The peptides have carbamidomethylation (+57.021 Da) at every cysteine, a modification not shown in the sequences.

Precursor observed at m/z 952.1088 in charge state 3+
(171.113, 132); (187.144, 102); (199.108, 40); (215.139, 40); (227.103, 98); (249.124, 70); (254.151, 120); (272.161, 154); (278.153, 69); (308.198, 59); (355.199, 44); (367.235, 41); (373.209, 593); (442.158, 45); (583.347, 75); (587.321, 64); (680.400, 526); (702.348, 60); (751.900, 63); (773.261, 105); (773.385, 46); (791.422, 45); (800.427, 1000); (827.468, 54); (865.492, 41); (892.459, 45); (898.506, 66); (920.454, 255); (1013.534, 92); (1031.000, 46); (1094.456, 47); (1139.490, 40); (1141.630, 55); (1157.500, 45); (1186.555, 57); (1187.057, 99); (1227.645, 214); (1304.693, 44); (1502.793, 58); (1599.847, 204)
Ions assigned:
373.209,y3 +PEK
583.347,y5 +PL
680.400,y6 +P
827.468,y7 +F
898.506,y8 +A
1013.534,y9 +D
1141.630,y10 +K
1304.693,y11 +Y
1502.793,y13 +PT
751.900,y13++
1599.847,y14 +P
800.427,y14++
171.113,b2 +VA
272.161,b3 +T
355.199,y3-H2O
791.422,y14-H2O++
892.459,y16-H3PO4++
1186.555,y21-H3PO4++
254.151,b3-H2O
367.235,b4-H2O
1157.500,b11-H3PO4
187.144,internal TL-CO
199.108,internal PT
215.139,internal TL
227.103,internal PE
308.198,internal PPL
587.321,internal PPTYK
702.348,internal PPTYKD
1187.057,y21-H3PO4++ iso1
Rank 1: VATLNSEEES(+79.97)DPPTYKDAFPPLPEK
Confidence: more likely than not
Other possibilities: VATLNS(+79.97)EEESDPPTYKDAFPPLPEK (less likely)
These differ only in where the modification sits.
Neutral mass: 2853.305 Da

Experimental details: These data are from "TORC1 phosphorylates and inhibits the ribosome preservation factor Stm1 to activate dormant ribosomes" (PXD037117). The study covers Saccharomyces cerevisiae and Homo sapiens. Experimental condition: extract: phosphopeptides (Fe(III)-IMAC enrichment). Acquisition instrument: Orbitrap Fusion Lumos.